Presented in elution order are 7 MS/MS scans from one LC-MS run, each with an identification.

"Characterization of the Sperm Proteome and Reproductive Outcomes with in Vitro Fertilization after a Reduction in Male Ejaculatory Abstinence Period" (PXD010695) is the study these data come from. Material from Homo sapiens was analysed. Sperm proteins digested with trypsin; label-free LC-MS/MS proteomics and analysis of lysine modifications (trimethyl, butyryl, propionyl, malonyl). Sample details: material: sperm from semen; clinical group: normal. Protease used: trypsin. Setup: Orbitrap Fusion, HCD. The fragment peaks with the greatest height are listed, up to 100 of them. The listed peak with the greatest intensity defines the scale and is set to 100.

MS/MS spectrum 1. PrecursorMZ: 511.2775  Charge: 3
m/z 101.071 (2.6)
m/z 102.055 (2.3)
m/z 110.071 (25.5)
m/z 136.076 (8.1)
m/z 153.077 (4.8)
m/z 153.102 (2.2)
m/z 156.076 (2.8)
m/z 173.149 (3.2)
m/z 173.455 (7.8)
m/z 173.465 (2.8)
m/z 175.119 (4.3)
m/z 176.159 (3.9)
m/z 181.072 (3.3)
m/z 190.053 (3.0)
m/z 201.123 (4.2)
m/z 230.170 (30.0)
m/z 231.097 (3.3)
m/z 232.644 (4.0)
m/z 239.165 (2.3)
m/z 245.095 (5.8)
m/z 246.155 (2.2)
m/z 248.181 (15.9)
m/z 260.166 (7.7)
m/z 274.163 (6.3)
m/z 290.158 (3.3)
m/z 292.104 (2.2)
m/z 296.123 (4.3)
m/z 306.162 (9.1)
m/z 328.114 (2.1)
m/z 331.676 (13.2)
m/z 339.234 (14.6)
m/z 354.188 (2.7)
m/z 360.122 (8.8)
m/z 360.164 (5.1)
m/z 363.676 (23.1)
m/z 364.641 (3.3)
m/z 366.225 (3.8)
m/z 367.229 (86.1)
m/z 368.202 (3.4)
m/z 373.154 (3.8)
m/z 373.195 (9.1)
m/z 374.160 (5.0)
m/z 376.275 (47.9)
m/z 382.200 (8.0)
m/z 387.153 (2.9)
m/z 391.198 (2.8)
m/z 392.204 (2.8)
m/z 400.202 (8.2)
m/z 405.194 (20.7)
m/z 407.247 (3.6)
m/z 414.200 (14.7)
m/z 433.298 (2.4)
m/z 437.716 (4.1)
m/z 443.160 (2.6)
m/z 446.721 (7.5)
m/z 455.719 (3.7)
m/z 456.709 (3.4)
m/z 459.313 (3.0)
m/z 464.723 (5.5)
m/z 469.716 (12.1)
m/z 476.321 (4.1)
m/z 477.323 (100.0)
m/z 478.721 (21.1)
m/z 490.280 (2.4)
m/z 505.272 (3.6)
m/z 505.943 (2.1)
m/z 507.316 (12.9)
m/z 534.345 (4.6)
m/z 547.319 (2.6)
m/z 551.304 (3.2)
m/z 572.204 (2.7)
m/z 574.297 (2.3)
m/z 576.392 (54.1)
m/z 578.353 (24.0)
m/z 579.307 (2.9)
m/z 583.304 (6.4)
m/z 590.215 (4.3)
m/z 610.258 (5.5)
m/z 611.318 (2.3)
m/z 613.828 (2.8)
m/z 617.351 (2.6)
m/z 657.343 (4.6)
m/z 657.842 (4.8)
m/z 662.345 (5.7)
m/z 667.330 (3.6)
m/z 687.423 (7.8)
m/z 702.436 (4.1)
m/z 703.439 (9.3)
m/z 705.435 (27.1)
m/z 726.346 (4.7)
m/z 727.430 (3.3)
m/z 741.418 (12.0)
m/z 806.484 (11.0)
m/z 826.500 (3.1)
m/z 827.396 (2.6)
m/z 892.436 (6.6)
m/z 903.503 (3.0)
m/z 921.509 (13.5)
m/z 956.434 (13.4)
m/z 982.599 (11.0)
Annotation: imm(E) = 102.055 | imm(H) = 110.071 | int VT = 201.123 | whole tag = 230.170 | int TE = 231.097 | b2^2+ = 232.644 | y2^2+ = 239.165 | int PM(+15.99) = 245.095 | b3^2+ = 306.162 | a1 = 339.234 | int PM(+15.99)D = 360.122 | b4^2+ = 363.676 | b1 = 367.229 | y1 = 376.275 | b5-H2O^2+ = 405.194 | b5^2+ = 414.200 | y2-H2O = 459.313 | b6-H2O^2+ = 469.716 | y2 = 477.323 | b6^2+ = 478.721 | precursor-H2O^3+ = 505.272 | b3-CH4SO = 547.319 | y8-CH4SO^2+ = 551.304 | y8-H2O^2+ = 574.297 | y3 = 576.392 | y8^2+ = 583.304 | int PM(+15.99)DTE = 590.215 | b3 = 611.318 | b4-CH4SO = 662.345 | y4-H2O = 687.423 | y4 = 705.435 | b4 = 726.346 | y5 = 806.484 | b5 = 827.396 | b6-CH4SO = 892.436 | y6-H2O = 903.503 | y6 = 921.509 | b6 = 956.434
Proposed peptide: (+229.16)-HPM(+15.99)DTEVTK(+229.16)
Confidence in the match: confident, 99%
Bonds covered: 8 of 8; Taxon: Homo sapiens

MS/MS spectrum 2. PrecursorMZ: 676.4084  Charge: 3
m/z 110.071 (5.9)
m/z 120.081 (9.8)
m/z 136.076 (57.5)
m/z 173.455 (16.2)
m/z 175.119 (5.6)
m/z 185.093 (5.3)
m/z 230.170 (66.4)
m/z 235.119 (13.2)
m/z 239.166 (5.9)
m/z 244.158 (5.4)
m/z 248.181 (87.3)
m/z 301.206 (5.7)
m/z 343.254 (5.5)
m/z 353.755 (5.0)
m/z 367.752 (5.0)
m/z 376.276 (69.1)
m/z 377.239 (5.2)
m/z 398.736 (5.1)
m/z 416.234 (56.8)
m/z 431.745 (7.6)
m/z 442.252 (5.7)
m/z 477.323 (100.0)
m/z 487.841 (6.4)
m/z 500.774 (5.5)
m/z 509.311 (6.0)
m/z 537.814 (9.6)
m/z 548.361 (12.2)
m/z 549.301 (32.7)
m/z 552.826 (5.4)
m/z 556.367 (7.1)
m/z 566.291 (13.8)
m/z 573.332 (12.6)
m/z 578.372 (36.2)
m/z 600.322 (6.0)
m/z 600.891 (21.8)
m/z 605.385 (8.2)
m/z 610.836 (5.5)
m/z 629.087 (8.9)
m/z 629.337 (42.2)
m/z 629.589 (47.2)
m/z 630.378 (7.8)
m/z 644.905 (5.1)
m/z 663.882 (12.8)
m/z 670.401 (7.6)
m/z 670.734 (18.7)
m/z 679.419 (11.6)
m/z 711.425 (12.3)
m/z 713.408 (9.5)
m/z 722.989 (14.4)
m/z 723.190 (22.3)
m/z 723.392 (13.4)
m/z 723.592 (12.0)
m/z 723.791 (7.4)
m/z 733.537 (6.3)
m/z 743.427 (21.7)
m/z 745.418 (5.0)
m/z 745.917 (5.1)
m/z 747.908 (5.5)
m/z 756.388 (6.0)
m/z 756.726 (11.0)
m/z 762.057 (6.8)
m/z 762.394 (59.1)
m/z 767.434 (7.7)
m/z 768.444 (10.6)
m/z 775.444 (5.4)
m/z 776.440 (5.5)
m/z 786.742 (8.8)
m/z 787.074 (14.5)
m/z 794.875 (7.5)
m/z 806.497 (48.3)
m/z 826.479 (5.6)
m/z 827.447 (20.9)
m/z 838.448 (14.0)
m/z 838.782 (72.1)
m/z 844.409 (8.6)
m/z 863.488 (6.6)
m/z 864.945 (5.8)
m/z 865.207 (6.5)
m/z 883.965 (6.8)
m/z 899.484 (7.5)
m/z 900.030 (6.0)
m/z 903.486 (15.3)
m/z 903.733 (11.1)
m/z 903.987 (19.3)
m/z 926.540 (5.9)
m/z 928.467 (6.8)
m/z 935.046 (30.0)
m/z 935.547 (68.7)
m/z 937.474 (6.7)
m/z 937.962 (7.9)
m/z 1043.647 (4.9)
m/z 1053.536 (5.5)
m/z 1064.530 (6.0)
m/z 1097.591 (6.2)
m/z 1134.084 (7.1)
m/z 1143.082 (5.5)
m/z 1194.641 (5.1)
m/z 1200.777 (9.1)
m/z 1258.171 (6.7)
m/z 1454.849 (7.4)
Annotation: whole tag = 230.170 | b1 = 301.206 | y1 = 376.276 | b2 = 416.234 | y4^2+ = 487.841 | b4 = 600.322 | y6^2+ = 600.891 | precursor-H2O^3+ = 670.401 | precursor-NH3^3+ = 670.734 | b5 = 713.408 | y2 = 733.537 | y10^2+ = 806.497 | b11^2+ = 826.479 | b6 = 827.447 | b8 = 1053.536 | y6 = 1200.777
Proposed peptide: (+229.16)-ADPSLNPEQLK(+229.16)K(+229.16)
Confidence in the match: confident, 99%
Bonds covered: 8 of 11; Taxon: Homo sapiens

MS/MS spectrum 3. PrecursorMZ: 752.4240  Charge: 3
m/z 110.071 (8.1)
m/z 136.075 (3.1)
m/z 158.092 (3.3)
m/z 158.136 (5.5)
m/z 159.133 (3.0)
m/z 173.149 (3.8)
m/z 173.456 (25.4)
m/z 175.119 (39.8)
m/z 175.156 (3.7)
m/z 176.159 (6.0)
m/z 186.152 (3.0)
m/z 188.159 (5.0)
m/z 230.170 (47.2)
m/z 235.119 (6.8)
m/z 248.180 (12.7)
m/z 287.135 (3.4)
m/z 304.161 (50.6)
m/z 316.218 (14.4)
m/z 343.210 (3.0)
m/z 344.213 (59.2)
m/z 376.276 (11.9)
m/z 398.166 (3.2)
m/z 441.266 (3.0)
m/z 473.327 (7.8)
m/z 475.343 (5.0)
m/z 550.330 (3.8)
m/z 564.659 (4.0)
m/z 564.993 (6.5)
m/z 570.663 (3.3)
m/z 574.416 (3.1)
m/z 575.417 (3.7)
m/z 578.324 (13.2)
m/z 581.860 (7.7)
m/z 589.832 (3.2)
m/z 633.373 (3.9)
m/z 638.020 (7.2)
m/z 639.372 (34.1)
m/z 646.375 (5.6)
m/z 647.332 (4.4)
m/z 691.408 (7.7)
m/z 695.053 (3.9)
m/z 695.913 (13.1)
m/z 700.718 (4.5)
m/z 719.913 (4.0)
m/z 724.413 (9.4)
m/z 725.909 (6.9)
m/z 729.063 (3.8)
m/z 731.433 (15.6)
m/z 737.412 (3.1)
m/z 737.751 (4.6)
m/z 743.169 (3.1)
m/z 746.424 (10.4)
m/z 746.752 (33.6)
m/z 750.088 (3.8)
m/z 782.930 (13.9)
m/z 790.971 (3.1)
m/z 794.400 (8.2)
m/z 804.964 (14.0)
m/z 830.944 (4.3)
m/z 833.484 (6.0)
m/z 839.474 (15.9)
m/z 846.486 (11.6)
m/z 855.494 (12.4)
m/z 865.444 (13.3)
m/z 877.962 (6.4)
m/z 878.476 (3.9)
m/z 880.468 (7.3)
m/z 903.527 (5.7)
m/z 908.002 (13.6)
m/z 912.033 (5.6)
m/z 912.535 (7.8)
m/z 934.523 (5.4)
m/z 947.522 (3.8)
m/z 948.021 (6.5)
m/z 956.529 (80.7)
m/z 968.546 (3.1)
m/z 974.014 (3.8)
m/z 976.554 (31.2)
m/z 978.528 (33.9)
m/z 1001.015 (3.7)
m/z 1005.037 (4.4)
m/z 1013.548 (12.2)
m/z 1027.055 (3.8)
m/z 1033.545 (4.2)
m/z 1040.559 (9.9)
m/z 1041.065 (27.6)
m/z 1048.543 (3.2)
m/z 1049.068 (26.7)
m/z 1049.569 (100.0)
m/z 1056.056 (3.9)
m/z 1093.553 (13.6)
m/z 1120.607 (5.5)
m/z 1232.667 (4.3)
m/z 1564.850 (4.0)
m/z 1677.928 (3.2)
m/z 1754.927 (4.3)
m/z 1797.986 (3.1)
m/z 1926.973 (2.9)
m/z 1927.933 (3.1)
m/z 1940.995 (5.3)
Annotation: imm(H) = 110.071 | y1-NH3 = 158.092 | y1 = 175.119 | whole tag = 230.170 | int PH = 235.119 | y2-NH3 = 287.135 | y2 = 304.161 | a1 = 316.218 | b1 = 344.213 | b2 = 441.266 | a3 = 550.330 | b3 = 578.324 | b6^2+ = 581.860 | y14^3+ = 638.020 | b7^2+ = 639.372 | y5 = 647.332 | b4 = 691.408 | b8^2+ = 695.913 | y10^2+ = 725.909 | b9^2+ = 731.433 | precursor-H2O^3+ = 746.424 | precursor-NH3^3+ = 746.752 | y11^2+ = 782.930 | y6 = 794.400 | b10^2+ = 804.964 | y12^2+ = 839.474 | b11-H2O^2+ = 846.486 | b11^2+ = 855.494 | y7 = 865.444 | b12-NH3^2+ = 903.527 | y13^2+ = 908.002 | b12^2+ = 912.033 | b12^2+ isotope = 912.535 | y14-H2O^2+ = 947.522 | y14-NH3^2+ = 948.021 | y14^2+ = 956.529 | b13^2+ = 976.554 | y8 = 978.528 | y9 = 1093.553 | y11 = 1564.850 | y12 = 1677.928
Proposed peptide: (+229.16)-NPHLNK(+229.16)DLAFTLEER
Confidence in the match: confident, 99%
Bonds covered: 14 of 14; Taxon: Homo sapiens

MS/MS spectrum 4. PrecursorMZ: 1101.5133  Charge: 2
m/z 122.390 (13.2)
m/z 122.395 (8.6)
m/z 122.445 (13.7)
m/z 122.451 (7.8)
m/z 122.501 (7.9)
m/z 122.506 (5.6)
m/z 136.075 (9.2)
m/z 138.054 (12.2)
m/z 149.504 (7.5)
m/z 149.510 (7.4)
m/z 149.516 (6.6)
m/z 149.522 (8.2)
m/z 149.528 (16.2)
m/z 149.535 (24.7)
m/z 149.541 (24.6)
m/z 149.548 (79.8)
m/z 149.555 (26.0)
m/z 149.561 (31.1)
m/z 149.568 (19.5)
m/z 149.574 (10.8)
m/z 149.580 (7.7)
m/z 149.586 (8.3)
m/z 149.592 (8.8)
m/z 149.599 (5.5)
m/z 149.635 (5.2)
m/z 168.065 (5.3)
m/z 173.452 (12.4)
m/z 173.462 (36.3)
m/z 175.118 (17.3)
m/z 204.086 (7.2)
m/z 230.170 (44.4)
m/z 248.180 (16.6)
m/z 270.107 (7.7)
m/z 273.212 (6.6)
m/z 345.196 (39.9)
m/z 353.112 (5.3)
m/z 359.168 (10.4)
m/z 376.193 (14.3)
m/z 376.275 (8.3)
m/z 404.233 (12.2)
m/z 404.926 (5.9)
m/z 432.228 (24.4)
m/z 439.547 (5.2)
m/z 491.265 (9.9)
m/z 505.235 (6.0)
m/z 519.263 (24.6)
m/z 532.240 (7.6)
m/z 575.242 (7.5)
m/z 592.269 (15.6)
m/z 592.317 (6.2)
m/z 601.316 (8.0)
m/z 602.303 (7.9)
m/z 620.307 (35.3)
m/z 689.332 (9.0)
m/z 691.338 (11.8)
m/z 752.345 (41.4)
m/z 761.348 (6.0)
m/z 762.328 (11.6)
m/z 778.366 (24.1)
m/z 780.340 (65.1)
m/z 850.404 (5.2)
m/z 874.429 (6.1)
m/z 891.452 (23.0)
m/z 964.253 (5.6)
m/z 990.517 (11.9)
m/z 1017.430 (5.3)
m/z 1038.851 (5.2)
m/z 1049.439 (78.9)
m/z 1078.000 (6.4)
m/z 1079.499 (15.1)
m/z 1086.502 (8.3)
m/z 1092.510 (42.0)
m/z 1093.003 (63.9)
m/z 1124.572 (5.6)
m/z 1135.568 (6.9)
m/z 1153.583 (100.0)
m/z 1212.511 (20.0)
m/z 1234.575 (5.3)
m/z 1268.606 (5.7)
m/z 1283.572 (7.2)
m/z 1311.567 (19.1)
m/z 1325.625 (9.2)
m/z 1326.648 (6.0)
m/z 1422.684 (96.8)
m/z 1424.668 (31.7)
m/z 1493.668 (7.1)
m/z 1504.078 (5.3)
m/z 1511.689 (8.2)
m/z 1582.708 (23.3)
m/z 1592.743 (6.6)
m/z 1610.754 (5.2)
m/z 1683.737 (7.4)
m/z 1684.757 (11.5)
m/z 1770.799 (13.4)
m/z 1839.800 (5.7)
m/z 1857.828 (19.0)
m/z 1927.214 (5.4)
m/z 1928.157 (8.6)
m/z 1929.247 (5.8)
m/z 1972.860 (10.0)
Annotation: imm(Y) = 136.075 | y1 = 175.118 | whole tag = 230.170 | int PGD = 270.107 | b1 = 345.196 | y3-NH3 = 359.168 | y3 = 376.193 | a2 = 404.233 | b2 = 432.228 | a3 = 491.265 | y4 = 505.235 | b3 = 519.263 | int PGDYV = 532.240 | y5-NH3 = 575.242 | y5 = 592.269 | a4 = 592.317 | b4-H2O = 602.303 | b4 = 620.307 | y6 = 691.338 | a5 = 752.345 | y7-NH3 = 761.348 | b5-H2O = 762.328 | y7 = 778.366 | b5 = 780.340 | y8-NH3 = 874.429 | y8 = 891.452 | y9 = 990.517 | b8 = 1049.439 | precursor-H2O^2+ = 1092.510 | precursor-NH3^2+ = 1093.003 | y10-H2O = 1135.568 | y10 = 1153.583 | b9 = 1212.511 | y11 = 1268.606 | a10 = 1283.572 | b10 = 1311.567 | y12 = 1325.625 | y13 = 1422.684 | b11 = 1424.668 | b12-H2O = 1493.668 | b12 = 1511.689 | y14 = 1582.708 | b13-H2O = 1592.743 | b13 = 1610.754 | y16 = 1770.799 | y17-H2O = 1839.800 | y17 = 1857.828
Proposed peptide: (+229.16)-DSSTC(+57.02)PGDYVLSVSENSR
Confidence in the match: confident, 99%
Bonds covered: 16 of 17; Taxon: Homo sapiens

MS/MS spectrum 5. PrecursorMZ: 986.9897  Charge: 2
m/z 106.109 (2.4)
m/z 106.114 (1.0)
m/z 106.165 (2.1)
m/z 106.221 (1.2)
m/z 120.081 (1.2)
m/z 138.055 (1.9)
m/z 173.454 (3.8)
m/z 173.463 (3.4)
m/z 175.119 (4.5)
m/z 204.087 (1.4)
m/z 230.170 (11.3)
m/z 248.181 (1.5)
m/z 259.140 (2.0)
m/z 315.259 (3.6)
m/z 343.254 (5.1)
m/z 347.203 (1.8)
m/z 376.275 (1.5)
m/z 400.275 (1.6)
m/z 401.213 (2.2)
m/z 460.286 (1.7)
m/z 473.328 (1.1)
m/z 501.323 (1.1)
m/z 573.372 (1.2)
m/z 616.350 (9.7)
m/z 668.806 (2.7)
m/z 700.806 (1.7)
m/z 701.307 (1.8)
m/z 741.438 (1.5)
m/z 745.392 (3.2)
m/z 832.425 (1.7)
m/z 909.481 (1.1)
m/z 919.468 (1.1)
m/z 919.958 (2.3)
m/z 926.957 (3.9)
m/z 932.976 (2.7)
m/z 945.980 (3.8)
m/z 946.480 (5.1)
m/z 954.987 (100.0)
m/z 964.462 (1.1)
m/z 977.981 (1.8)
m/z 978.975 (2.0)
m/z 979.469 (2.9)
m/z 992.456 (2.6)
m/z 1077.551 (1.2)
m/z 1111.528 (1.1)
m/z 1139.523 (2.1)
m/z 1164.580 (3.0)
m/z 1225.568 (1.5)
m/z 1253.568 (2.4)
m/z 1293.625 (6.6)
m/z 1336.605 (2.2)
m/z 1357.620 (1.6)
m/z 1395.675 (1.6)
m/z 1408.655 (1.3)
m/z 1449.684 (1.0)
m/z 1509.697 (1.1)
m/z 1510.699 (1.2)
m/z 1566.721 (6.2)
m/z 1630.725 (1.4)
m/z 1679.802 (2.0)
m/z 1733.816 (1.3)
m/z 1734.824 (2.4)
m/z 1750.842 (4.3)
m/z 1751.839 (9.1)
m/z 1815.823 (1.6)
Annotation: imm(F) = 120.081 | y1 = 175.119 | whole tag = 230.170 | y2-NH3 = 259.140 | a1 = 315.259 | b1 = 343.254 | y3 = 347.203 | b2 = 400.275 | y4 = 460.286 | a3 = 473.328 | b3 = 501.323 | y5 = 573.372 | b4 = 616.350 | b5 = 745.392 | b6 = 832.425 | precursor-CH4SO^2+ = 954.987 | a7 = 964.462 | precursor-H2O^2+ = 977.981 | b7 = 992.456 | y9-CH4SO = 1077.551 | a8 = 1111.528 | b8 = 1139.523 | y10-CH4SO = 1164.580 | a9 = 1225.568 | b9 = 1253.568 | y11-CH4SO = 1293.625 | b10-CH4SO = 1336.605 | y11 = 1357.620 | y12-CH4SO = 1408.655 | b11-CH4SO = 1449.684 | y13-CH4SO = 1509.697 | y13-CH4SO isotope = 1510.699 | y14-CH4SO = 1566.721 | y14 = 1630.725 | b13-H2O = 1679.802
Proposed peptide: (+229.16)-LGTDESC(+57.02)FNM(+15.99)ILATR
Confidence in the match: confident, 99%
Bonds covered: 13 of 14; Taxon: Homo sapiens

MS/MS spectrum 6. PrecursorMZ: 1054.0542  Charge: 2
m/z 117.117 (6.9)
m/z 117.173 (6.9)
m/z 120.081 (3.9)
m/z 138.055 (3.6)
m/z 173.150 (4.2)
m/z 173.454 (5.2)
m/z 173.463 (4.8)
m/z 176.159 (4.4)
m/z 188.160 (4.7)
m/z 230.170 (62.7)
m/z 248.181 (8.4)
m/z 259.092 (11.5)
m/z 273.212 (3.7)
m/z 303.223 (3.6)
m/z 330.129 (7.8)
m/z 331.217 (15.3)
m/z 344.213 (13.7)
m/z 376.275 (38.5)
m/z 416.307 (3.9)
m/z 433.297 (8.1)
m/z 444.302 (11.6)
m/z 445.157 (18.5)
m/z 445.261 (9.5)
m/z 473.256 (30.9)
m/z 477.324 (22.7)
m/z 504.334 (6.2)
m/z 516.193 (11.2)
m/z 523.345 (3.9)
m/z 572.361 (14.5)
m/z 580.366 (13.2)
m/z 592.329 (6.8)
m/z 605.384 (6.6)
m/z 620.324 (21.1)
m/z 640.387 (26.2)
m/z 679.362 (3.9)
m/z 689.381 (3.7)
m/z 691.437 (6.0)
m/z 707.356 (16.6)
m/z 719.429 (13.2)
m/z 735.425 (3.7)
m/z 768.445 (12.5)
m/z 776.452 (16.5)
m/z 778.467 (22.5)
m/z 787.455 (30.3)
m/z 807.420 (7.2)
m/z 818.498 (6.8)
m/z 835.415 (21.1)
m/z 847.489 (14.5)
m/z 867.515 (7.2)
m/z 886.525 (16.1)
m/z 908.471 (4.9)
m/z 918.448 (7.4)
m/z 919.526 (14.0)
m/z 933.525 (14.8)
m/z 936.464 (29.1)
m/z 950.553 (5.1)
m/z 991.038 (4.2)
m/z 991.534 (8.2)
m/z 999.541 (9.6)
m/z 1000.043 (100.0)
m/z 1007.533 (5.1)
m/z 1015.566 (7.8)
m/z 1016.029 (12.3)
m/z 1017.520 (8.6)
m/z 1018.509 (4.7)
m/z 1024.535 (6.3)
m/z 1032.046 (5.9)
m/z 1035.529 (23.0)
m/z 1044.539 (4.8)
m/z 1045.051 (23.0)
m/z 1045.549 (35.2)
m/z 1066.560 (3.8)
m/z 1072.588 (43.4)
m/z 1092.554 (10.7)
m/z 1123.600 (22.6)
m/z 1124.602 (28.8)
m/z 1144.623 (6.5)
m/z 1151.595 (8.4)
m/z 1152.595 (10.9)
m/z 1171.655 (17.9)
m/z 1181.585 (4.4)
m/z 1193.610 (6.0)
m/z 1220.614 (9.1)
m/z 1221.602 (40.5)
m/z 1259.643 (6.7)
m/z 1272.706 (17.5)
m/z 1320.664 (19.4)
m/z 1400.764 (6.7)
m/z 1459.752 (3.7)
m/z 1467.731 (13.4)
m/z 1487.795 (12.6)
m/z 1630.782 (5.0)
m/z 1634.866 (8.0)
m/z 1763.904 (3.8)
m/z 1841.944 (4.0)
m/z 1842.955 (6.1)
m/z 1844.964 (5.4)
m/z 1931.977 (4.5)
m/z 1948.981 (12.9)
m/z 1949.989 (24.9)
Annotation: imm(F) = 120.081 | whole tag = 230.170 | b1 = 344.213 | y1 = 376.275 | a2 = 445.261 | b2 = 473.256 | y2 = 477.324 | a3 = 592.329 | b3 = 620.324 | y3 = 640.387 | a4 = 679.362 | b4 = 707.356 | y4 = 787.455 | a5 = 807.420 | b5 = 835.415 | y5 = 886.525 | a6 = 908.471 | b6-H2O = 918.448 | b6 = 936.464 | a7 = 1007.533 | y6 = 1015.566 | b7-H2O = 1017.520 | b7-NH3 = 1018.509 | b7 = 1035.529 | precursor-H2O^2+ = 1045.051 | precursor-NH3^2+ = 1045.549 | y7 = 1072.588 | b8 = 1092.554 | y8 = 1171.655 | b9 = 1221.602 | y9 = 1272.706 | b10 = 1320.664 | y10 = 1400.764 | b11 = 1467.731 | y11 = 1487.795 | b12 = 1630.782 | y12 = 1634.866 | y13 = 1763.904
Proposed peptide: (+229.16)-NEFSQTVGEVFYTK(+229.16)
Confidence in the match: fairly confident, 90%
Bonds covered: 13 of 13; Taxon: Homo sapiens

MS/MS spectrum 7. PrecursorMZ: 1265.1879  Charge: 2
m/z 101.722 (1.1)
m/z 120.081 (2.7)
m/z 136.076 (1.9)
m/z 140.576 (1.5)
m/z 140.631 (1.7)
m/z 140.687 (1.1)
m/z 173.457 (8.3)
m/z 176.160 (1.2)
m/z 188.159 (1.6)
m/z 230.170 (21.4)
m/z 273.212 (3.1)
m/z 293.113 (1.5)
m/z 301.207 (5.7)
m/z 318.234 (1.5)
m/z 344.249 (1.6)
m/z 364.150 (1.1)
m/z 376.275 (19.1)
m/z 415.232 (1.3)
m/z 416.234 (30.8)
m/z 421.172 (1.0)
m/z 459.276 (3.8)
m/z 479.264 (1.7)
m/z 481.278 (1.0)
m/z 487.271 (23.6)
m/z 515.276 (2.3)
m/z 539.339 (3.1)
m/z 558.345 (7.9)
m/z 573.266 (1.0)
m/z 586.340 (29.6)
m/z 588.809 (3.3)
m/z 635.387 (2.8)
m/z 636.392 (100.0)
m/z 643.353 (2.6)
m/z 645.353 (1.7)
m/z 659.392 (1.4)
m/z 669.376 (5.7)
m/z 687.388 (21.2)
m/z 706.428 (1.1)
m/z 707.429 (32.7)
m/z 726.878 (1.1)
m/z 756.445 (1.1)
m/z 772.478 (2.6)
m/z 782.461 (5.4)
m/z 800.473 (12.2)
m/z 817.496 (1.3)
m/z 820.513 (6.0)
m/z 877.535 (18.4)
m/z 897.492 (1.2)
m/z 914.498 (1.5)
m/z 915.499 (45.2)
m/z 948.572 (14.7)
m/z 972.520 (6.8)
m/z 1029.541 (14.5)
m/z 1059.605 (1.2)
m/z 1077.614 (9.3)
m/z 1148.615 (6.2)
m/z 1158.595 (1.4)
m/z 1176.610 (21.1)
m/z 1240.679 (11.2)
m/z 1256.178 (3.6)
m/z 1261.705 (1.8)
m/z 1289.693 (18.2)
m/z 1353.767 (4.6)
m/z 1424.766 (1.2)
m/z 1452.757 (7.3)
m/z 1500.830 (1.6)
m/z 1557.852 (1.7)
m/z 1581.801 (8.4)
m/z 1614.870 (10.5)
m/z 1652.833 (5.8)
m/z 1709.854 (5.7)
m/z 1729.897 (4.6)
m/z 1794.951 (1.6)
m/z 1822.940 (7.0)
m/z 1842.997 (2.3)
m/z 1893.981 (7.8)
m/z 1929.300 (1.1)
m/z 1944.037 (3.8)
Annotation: imm(F) = 120.081 | imm(Y) = 136.076 | whole tag = 230.170 | a1 = 273.212 | int YE = 293.113 | b1 = 301.207 | int YEA = 364.150 | y1 = 376.275 | b2 = 416.234 | int YEAG = 421.172 | a3 = 459.276 | b3 = 487.271 | y2 = 539.339 | a4 = 558.345 | b4 = 586.340 | y3 = 636.392 | a5 = 659.392 | b5-H2O = 669.376 | b5 = 687.388 | y4 = 707.429 | a6 = 772.478 | b6-H2O = 782.461 | b6 = 800.473 | y5 = 820.513 | y6 = 877.535 | b7-H2O = 897.492 | b7 = 915.499 | y7 = 948.572 | b8 = 972.520 | b9 = 1029.541 | y8-H2O = 1059.605 | y8 = 1077.614 | a10 = 1148.615 | b10-H2O = 1158.595 | b10 = 1176.610 | y9 = 1240.679 | precursor-H2O^2+ = 1256.178 | a11 = 1261.705 | b11 = 1289.693 | y10 = 1353.767 | a12 = 1424.766 | b12 = 1452.757 | y11 = 1500.830 | y12 = 1557.852 | b13 = 1581.801 | y13 = 1614.870 | b14 = 1652.833 | b15 = 1709.854 | y14 = 1729.897 | a16 = 1794.951 | b16 = 1822.940 | y15 = 1842.997 | b17 = 1893.981 | y16 = 1944.037
Proposed peptide: (+229.16)-ADAVTLDGGFIYEAGLAPYK(+229.16)
Confidence in the match: confident, 99%
Bonds covered: 19 of 19; Taxon: Homo sapiens